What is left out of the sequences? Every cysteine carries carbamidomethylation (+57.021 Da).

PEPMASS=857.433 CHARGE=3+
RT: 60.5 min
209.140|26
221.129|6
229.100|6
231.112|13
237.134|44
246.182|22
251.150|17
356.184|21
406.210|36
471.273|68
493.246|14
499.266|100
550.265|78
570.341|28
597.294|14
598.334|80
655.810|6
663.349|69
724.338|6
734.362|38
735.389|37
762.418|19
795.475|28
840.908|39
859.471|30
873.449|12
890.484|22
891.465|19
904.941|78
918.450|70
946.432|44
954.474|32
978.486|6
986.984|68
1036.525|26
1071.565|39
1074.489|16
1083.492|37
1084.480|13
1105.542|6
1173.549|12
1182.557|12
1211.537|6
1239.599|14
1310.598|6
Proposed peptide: FTLHVHPDRLDYADQVLGSCVK
Assignment confidence: 99%
Molecular formula: C114H176N32O34S
Theoretical neutral mass: 2569.2747 Da
Measured neutral mass: 2569.277 Da
Order taken from the database: F1-H4, P7-R9, L10-D11, Y12-D14, V21-K22
What each peak is:
- y2, 246.182
- y3, 406.210
- y4, 493.246
- y5, 550.265
- y6, 663.349
- y7, 762.418
- y8, 890.484
- y11, 1239.599
- y13²⁺, 734.362
- y16²⁺, 918.450
- y17²⁺, 986.984
- y18²⁺, 1036.525
- b4, 499.266
- b5, 598.334
- b6, 735.389
- b14²⁺, 840.908
- b15²⁺, 904.941
- b16²⁺, 954.474
- y8-NH3, 873.449
- b2-H2O, 231.112
- a2, 221.129
- a4, 471.273
- a5, 570.341
- int. HV-CO, 209.140
- int. HV, 237.134
- int. LH, 251.150

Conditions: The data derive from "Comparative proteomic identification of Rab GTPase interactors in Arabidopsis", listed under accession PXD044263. The sample was sourced from Arabidopsis thaliana. Conditions of this sample: strain: Col-0; material: roots; treatment: naphthyl acetic acid; dose: 5 µM; time: 3 days after treatment (17 days growth); medium: 0.3x Murashige and Skoog, 1% sucrose, liquid; extract: anti-GFP co-immunoprecipitation of crosslinked microsomes. Cleavage enzyme: trypsin. These spectra were measured on Q Exactive.